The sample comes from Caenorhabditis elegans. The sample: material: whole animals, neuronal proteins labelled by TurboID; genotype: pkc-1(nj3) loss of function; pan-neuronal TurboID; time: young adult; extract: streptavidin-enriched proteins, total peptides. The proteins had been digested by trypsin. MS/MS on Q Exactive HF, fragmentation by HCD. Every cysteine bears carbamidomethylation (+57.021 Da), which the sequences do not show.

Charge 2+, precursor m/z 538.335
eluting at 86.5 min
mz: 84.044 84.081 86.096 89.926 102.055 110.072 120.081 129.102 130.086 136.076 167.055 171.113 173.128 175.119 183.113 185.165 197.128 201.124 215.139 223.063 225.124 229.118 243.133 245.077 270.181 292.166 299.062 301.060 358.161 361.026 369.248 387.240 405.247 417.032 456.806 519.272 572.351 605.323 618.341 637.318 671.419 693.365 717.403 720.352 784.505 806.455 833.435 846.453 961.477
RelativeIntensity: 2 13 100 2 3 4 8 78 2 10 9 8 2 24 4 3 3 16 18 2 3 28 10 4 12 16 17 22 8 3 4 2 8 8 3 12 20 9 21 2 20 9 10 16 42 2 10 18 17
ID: YKLVGGLAVR
Confidence: 0.99
Other candidates: none
Molecular formula: C50H86N14O12
Intensity explained: 40%
Backbone bonds with an ion: 5 of 9
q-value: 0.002
Source protein: Small ribosomal subunit protein uS3 (rps-3, P48152)
Observed mass: 1074.655 Da
Annotation: immonium K-NH3 at 84.081; immonium L/I at 86.096; immonium Y at 136.076; y1 at 175.119; internal LVG at 270.181; b2 at 292.166; b3-H2O at 387.240; b3 at 405.247; y9(2+) at 456.806; y6 at 572.351; y7 at 671.419; y8 at 784.505